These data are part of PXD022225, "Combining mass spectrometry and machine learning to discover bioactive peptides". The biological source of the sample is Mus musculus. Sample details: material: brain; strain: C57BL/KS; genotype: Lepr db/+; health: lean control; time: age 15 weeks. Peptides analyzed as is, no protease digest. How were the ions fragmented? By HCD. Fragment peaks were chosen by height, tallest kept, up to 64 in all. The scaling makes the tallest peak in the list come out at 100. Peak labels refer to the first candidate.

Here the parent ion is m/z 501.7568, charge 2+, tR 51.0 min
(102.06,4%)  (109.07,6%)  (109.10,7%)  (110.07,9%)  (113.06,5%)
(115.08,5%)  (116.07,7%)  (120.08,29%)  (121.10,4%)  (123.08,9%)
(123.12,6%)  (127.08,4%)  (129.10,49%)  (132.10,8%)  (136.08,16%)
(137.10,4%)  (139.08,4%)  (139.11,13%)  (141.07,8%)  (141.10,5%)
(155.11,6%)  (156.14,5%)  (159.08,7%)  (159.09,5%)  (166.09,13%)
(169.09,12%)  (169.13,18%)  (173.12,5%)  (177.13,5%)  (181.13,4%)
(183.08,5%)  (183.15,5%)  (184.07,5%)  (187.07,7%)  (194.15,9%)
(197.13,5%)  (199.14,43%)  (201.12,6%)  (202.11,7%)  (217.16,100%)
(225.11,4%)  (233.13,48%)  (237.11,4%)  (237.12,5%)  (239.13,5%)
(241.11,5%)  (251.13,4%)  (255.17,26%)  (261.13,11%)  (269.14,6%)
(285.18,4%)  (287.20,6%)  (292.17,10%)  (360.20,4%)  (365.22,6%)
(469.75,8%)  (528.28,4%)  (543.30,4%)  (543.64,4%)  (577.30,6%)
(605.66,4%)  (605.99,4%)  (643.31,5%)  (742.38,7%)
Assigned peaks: 120.08 [imm. F] | 136.08 [imm. Y] | 166.09 [y1] | 197.13 [b2-CH4SO] | 233.13 [a2] | 237.12 [y2] | 261.13 [b2] | 360.20 [b3] | 365.22 [y3] | 469.75 [p-CH4SO(2+)] | 528.28 [y4] | 643.31 [y5] | 742.38 [y6]
Likeliest peptide: M(+15.99)IVDYKAF
ID confidence: 0.99
Theoretical neutral mass: 1001.4892 Da
Precursor mass error: +9.8 ppm
Cleavages seen: 6 of 7
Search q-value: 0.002
Source protein: Putative phospholipase B-like 2 (Plbd2, Q3TCN2)
Protein positions: 384-391
Protein's organism: Mus musculus
Order not shown by the fragments: M1-I2